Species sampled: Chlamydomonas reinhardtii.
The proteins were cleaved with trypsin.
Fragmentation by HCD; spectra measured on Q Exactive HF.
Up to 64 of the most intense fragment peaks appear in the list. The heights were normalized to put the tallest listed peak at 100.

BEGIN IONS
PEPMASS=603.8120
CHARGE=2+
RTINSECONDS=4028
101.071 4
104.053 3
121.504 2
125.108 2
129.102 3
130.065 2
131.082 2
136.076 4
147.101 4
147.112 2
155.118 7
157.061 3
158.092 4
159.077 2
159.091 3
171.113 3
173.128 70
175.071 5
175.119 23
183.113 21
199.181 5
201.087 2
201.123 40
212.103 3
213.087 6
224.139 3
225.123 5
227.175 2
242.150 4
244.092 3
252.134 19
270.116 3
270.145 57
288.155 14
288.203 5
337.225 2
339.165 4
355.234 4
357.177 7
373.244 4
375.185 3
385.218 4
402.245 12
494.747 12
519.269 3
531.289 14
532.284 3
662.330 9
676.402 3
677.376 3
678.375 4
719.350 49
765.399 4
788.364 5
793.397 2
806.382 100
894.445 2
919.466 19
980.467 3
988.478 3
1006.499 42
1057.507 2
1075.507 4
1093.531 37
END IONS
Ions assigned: 175.119 -> y1 +R, 288.203 -> y2 +L, 402.245 -> y3 +N, 531.289 -> y4 +E, 662.330 -> y5 +M, 719.350 -> y6 +G, 806.382 -> y7 +S, 919.466 -> y8 +L, 1006.499 -> y9 +S, 1093.531 -> y10 +S, 201.123 -> b2 +IS, 288.155 -> b3 +S, 158.092 -> y1-NH3, 385.218 -> y3-NH3, 494.747 -> y9-H2O++, 183.113 -> b2-H2O, 270.145 -> b3-H2O, 173.128 -> a2, 157.061 -> internal SS-H2O, 175.071 -> internal SS, 244.092 -> internal EN, 339.165 -> internal ENL-H2O, 357.177 -> internal ENL, 375.185 -> internal SSLS, 104.053 -> imm. M
Leading candidate: ISSLSGMENLR [very strong, 99%]
PTMs: none
Chemical formula: C49H87N15O18S
Matched intensity: 80%
From protein: Dynein axonemal light chain 1 (LC1, Q9XHH2)
Observed mass: 1205.609 Da